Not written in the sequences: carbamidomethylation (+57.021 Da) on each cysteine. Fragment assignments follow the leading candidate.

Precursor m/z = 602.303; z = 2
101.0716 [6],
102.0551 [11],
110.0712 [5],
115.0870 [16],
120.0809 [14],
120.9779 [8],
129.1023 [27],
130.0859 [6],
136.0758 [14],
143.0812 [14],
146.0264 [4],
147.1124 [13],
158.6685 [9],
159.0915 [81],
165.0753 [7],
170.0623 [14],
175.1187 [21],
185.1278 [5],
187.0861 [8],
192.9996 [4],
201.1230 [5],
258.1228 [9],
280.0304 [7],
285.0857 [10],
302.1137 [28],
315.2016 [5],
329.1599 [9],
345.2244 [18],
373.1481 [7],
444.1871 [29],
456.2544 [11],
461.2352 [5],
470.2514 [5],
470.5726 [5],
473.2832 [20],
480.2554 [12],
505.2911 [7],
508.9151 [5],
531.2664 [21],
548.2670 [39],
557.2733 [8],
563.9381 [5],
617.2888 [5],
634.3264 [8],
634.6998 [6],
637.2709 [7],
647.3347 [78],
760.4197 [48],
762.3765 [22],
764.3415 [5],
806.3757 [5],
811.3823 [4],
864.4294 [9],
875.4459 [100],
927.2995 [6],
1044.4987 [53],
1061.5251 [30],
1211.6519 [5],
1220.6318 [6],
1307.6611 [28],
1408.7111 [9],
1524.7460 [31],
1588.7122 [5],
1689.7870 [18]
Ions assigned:
- y1+, 147.1124
- y4+, 461.2352
- y5+, 548.2670
- y6+, 647.3347
- y7+, 760.4197
- y8+, 875.4459
- y9+, 1061.5251
- y9++, 531.2664
- b2+, 143.0812
- b3+, 329.1599
- b4+, 444.1871
- b5+, 557.2733
- y1-H2O+, 129.1023
- y1-NH3+, 130.0859
- y9-NH3+, 1044.4987
- a2+, 115.0870
- int AW, 258.1228
- int WD, 302.1137
- int AWD, 373.1481
- imm. E, 102.0551
- imm. W, 159.0915
Sequences that fit:
* AAWDIVSNAEK	0.99
Mods: none
Molecular formula: C53H82N14O18
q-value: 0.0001
Order taken from the database: N8-E10

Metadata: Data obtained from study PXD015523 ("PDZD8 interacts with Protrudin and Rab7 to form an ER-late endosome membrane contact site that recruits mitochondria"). The sample was sourced from Homo sapiens. Conditions of this sample: strain: HCT116; material: cells; treatment: DSP crosslinking; extract: immunoprecipitation, on-bead tryptic digest. Proteins were subjected to digestion with trypsin. Which instrument? Q Exactive Plus. The peak lists were processed by MaxQuant, which moves fragments of known charge to their 1+ m/z.